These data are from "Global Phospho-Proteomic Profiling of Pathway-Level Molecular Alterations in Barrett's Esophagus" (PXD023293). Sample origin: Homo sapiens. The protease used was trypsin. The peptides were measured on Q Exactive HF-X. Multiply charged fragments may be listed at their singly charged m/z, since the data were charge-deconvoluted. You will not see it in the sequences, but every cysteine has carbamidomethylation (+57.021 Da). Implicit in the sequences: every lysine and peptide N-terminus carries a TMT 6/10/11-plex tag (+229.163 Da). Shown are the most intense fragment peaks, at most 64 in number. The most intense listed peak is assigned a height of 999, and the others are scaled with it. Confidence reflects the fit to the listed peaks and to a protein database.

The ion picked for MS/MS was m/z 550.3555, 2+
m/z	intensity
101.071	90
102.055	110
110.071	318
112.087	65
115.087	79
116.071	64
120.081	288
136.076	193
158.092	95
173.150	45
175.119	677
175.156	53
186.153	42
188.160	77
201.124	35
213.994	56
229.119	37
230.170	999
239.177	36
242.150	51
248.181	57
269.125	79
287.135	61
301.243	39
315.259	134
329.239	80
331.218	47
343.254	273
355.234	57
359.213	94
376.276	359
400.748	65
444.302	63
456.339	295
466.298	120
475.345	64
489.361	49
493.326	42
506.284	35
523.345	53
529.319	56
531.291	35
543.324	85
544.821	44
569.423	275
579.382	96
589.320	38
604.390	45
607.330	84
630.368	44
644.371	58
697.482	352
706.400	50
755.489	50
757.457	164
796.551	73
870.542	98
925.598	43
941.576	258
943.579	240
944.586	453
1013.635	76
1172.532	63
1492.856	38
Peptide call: LLIQVER [very high]
PTMs: only the fixed ones
Precursor mass error: +0.1 ppm
Cleavages seen: 6 of 6
Peak identities:
* 101.071 = imm(Q)
* 102.055 = imm(E)
* 112.087 = imm(R-NH3)
* 158.092 = y(1)-NH3
* 175.119 = y(1)
* 230.170 = intact tag
* 287.135 = y(2)-NH3
* 315.259 = a(1)
* 343.254 = b(1)
* 355.234 = int(LIQ)
* 456.339 = b(2)
* 531.291 = y(4)
* 569.423 = b(3)
* 644.371 = y(5)
* 697.482 = b(4)
* 757.457 = y(6)
* 796.551 = b(5)
* 925.598 = b(6)